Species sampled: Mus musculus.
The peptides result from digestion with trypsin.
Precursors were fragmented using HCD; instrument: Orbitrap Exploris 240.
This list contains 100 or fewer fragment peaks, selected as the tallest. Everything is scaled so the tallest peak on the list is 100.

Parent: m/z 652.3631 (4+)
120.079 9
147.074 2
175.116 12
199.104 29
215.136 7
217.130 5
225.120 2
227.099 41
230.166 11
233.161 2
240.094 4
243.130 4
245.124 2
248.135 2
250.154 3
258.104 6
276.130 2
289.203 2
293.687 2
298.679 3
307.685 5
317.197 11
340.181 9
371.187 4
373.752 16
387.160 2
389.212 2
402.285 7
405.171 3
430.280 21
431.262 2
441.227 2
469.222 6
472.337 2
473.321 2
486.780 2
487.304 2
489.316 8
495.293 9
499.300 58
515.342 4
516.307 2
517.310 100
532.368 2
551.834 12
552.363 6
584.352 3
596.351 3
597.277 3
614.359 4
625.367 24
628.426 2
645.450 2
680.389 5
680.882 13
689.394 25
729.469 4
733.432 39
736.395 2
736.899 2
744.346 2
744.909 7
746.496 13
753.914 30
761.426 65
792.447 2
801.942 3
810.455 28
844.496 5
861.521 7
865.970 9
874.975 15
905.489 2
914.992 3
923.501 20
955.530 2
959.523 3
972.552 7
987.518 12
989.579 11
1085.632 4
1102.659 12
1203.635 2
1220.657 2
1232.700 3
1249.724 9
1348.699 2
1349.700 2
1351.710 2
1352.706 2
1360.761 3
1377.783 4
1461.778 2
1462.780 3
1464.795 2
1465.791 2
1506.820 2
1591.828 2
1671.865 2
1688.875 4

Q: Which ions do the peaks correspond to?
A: y1 +R = 175.12 | y2 +K(tmt) = 532.37 | y3 +I = 645.45 | y4 +T = 746.50 | y4^2 = 373.75 | y5 +D = 861.52 | y5^2 = 431.26 | y6 +Q = 989.58 | y6^2 = 495.29 | y7 +L = 1102.66 | y7^2 = 551.83 | y8 +F = 1249.72 | y8^2 = 625.37 | y9 +Q = 1377.78 | y9^2 = 689.39 | y10 +E = 1506.82 | y10^2 = 753.91 | y11^2 +L = 810.46 | y12^2 +E = 874.98 | y13^2 +P = 923.50 | b1 +(tmt)-S = 317.20 | b2 +I = 430.28 | b3 +S = 517.31 | b4 +P = 614.36 | b5 +F = 761.43 | b7 +PE = 987.52 | y2-NH3 = 515.34 | y3-NH3 = 628.43 | y4-NH3 = 729.47 | y5-NH3 = 844.50 | y6-NH3 = 972.55 | y6-NH3^2 = 486.78 | y7-NH3 = 1085.63 | y8-NH3 = 1232.70 | y9-NH3 = 1360.76 | y9-H2O^2 = 680.39 | y9-NH3^2 = 680.88 | y10-H2O^2 = 744.91 | y11-NH3^2 = 801.94 | y12-H2O^2 = 865.97 | y13-NH3^2 = 914.99 | b3-H2O = 499.30 | b4-H2O = 596.35 | a1 = 289.20 | a2 = 402.29 | a3 = 489.32 | a5 = 733.43 | a7 = 959.52 | internal-PE-CO = 199.10 | internal-TI = 215.14 | internal-PF-CO = 217.13 | internal-EL-H2O = 225.12 | internal-PE = 227.10 | internal-EQ-H2O = 240.09 | internal-EL = 243.13 | internal-PF = 245.12 | internal-QF-CO = 248.14 | internal-EQ = 258.10 | internal-QF = 276.13 | internal-PEL = 340.18 | internal-LEQ = 371.19 | internal-EQF-H2O = 387.16 | internal-QFL = 389.21 | internal-EQF = 405.17 | internal-PELE = 469.22 | internal-PELEQ = 597.28 | internal-PELEQF = 744.35 | Imm-F = 120.08 | whole tag = 230.17

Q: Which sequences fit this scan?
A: (tmt)-SISPFPELEQFLQDTIK(tmt)R (99%)

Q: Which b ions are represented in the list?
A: b1, b2, b3, b4, b5 and b7.

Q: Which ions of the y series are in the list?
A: y1, y2, y3, y4, y5, y6, y7, y8, y9, y10, y11, y12 and y13.

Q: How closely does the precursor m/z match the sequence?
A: Calculation gives m/z 652.3703, hence an error of -11.1 ppm.

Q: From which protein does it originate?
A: FAD synthase (Flad1, Q8R123), residues 343 to 360.